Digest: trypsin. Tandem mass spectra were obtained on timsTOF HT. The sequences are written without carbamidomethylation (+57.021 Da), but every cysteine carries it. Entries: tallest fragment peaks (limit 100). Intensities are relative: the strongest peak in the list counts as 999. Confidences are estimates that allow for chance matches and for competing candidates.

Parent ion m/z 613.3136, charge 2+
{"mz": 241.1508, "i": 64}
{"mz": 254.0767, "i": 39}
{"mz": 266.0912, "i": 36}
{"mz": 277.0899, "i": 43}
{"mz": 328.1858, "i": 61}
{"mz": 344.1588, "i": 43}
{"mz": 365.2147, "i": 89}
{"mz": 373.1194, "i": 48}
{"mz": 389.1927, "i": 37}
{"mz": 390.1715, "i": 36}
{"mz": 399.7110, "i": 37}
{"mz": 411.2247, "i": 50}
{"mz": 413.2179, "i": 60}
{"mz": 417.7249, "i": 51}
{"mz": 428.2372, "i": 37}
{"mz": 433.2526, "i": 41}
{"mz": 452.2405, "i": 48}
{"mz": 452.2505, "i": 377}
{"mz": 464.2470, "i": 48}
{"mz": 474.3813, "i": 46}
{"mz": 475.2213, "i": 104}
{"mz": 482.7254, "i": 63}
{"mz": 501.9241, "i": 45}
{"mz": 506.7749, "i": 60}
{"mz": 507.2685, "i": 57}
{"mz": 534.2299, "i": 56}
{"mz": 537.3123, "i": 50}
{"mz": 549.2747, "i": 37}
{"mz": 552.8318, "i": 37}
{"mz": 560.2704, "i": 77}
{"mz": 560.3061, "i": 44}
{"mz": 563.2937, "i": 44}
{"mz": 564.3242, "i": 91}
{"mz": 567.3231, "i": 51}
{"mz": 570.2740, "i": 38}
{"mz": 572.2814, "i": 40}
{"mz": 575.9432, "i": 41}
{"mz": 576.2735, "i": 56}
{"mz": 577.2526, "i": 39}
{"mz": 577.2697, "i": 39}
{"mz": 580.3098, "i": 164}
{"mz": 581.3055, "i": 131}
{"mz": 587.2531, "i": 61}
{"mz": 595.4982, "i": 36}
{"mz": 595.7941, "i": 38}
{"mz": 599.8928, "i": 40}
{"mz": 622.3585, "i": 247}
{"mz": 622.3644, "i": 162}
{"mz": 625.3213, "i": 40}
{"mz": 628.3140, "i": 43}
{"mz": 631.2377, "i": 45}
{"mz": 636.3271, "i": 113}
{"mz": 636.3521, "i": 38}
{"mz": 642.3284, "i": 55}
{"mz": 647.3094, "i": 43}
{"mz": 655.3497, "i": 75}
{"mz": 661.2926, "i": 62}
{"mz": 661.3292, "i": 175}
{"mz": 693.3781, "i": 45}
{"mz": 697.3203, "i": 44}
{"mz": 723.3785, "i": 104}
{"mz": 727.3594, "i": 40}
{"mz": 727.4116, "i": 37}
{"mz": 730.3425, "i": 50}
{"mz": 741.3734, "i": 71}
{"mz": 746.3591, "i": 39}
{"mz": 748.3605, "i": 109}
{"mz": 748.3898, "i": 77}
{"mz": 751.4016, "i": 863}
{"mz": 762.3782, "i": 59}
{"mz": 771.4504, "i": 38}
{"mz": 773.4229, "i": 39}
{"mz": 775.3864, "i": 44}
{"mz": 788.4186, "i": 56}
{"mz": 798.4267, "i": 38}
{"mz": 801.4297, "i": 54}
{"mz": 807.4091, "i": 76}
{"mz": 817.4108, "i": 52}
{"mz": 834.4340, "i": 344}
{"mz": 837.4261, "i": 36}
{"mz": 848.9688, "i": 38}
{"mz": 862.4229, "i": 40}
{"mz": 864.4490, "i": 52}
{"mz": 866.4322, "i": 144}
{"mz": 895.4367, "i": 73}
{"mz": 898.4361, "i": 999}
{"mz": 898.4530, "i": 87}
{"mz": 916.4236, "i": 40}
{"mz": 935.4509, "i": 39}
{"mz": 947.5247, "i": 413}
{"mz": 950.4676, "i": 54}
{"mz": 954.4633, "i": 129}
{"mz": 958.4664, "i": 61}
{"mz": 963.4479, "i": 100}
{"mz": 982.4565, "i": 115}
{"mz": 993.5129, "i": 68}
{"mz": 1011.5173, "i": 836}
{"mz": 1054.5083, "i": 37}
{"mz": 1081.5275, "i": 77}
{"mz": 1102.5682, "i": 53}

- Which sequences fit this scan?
  DVLM(ox)EGISAFK, 99%

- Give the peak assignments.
  898.4361 = y8, 751.4016 = y7, 1011.5173 = y9, 947.5247 = y9-CH4SO, 452.2505 = y4, 834.4340 = y8-CH4SO, 622.3585 = y6, 475.2213 = b4, 365.2147 = y3, 993.5129 = y9-H2O, 661.2926 = b6, 328.1858 = b3, 411.2247 = b4-CH4SO, 390.1715 = LM(ox)E internal

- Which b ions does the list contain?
  b3, b4 and b6.